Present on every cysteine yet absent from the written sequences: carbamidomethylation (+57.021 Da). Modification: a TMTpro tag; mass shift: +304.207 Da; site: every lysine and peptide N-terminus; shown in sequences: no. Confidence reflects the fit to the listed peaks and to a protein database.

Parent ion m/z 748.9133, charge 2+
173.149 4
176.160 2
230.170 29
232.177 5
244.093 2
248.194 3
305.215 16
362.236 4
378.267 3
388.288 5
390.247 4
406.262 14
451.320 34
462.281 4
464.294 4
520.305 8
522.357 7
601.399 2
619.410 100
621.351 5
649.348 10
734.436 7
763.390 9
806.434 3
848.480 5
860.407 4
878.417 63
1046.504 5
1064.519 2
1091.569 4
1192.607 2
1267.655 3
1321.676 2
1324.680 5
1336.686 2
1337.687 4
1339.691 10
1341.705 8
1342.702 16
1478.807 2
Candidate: TNENDPAK
Confidence: near certain, 99%
Modifications: only the fixed ones
Neutral mass: 1495.812 Da
Residues the ladder does not order: none
Peak assignments:
* 619.410 = y3+
* 878.417 = b5+
* 451.320 = y1+
* 305.215 = intact tag
* 406.262 = b1+
* 649.348 = b3+
* 763.390 = b4+
* 520.305 = b2+
* 734.436 = y4+
* 522.357 = y2+
* 848.480 = y5+
* 621.351 = a3+
* 1046.504 = b7+
* 860.407 = b5-H2O+
* 1091.569 = y7+
* 378.267 = a1+
* 244.093 = internal-NE
* 601.399 = y3-H2O+

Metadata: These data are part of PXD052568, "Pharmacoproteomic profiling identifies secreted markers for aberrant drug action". Sample from Homo sapiens. Secretome or cell samples prepared by SP3 with trypsin/LysC digestion, TMT or TMTpro labelling, and high-pH reversed-phase fractionation. Nano-LC C18 (50 cm) separation, data-dependent HCD on Q Exactive or Orbitrap Fusion Lumos. The sample: strain: HepaRG. Digested with trypsin.